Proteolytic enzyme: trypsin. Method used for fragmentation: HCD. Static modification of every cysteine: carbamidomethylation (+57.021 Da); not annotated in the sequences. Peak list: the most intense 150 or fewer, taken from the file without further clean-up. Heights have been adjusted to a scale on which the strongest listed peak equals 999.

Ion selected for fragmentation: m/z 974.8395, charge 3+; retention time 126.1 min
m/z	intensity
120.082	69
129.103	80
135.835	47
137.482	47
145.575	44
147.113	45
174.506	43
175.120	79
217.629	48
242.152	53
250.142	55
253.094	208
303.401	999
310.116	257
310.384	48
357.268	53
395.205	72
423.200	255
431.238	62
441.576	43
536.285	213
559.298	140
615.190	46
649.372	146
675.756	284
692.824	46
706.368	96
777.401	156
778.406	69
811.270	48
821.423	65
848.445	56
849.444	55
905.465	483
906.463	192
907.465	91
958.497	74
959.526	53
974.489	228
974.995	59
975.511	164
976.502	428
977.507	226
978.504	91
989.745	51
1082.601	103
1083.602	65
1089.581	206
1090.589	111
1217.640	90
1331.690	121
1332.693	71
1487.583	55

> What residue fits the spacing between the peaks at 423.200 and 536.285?
A gap of 113.085 fits leucine or isoleucine (L/I), residue mass 113.084.

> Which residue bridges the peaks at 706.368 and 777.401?
The interval measures 71.033 and matches alanine (A), residue mass 71.037.

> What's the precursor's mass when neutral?
Result 2921.497 Da; calc: (m/z − 1.00728) × 3.

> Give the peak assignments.
175.120,y_1
431.238,y_4
559.298,y_6
706.368,y_7
777.401,y_8
848.445,y_9
905.465,y_10
976.502,y_11
1089.581,y_12
1217.640,y_13
1331.690,y_14
253.094,b_2
310.116,b_3
423.200,b_4
536.285,b_5
649.372,b_6
821.423,b_8
395.205,a_4
242.152,internal QL
120.082,immonium F
778.406,y_8 M+1
849.444,y_9 M+1
906.463,y_10 M+1
907.465,y_10 M+2
977.507,y_11 M+1
978.504,y_11 M+2
1090.589,y_12 M+1
1332.693,y_14 M+1

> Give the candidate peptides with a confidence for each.
* N[Deamidated]HGIILGDANKENTLNQLAGAAFGAAGQR (prob. 0.98)